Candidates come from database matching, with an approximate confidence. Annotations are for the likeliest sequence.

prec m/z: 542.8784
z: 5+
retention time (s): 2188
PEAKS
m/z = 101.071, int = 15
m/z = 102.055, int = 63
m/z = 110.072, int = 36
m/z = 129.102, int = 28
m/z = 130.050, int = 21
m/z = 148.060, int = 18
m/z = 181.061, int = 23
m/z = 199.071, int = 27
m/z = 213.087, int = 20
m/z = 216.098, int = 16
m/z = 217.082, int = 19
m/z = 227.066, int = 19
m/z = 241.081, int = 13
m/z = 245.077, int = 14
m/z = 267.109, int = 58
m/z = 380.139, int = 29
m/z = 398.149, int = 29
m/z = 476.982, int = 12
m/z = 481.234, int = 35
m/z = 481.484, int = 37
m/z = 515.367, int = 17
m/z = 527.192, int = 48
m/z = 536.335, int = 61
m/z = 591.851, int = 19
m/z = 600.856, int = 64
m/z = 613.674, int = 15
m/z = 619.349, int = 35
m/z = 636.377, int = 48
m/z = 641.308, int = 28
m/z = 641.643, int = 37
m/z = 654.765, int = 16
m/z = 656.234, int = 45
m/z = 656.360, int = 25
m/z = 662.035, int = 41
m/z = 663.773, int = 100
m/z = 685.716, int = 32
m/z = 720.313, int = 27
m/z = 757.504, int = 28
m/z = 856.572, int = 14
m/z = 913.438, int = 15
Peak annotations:
* 101.071 = imm(Q)
* 102.055 = imm(E)
* 110.072 = imm(H)
* 129.102 = y1-H2O+
* 199.071 = int(ES-H2O)
* 216.098 = int(SQ)
* 217.082 = int(ES)
* 267.109 = b2+
* 380.139 = b3-H2O+
* 398.149 = b3+
* 515.367 = y4+
* 527.192 = b4+
* 536.335 = y9++
* 591.851 = y10-H2O++
* 600.856 = y10++
* 619.349 = y16+++
* 636.377 = y11++
* 654.765 = b11-H2O++
* 656.234 = b5+
* 662.035 = y17+++
* 663.773 = b11++
* 685.716 = y18+++
* 720.313 = b12++
* 757.504 = y6+
* 856.572 = y7+
Candidate: HEMEEAQERADIAESQVNKLRVK, probability 99%
Monoisotopic mass: 2709.3504 Da
Precursor error: +1.9 ppm
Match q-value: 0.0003
Observed mass: 2709.356 Da
Stretches of unproven order: H1-E2, E8-D11, S15-Q16, N18-K19, L20-K23

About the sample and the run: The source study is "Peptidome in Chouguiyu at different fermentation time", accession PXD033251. The sample originates from Siniperca chuatsi. Sample details: material: fermented fish (Chouguiyu); treatment: spontaneous fermentation; time: 8 days fermentation; extract: peptide extract (0.01 M HCl, ethanol deproteinised). These are peptides measured without any protease digest. Peptides were fragmented with HCD and the spectra were recorded on Q Exactive HF.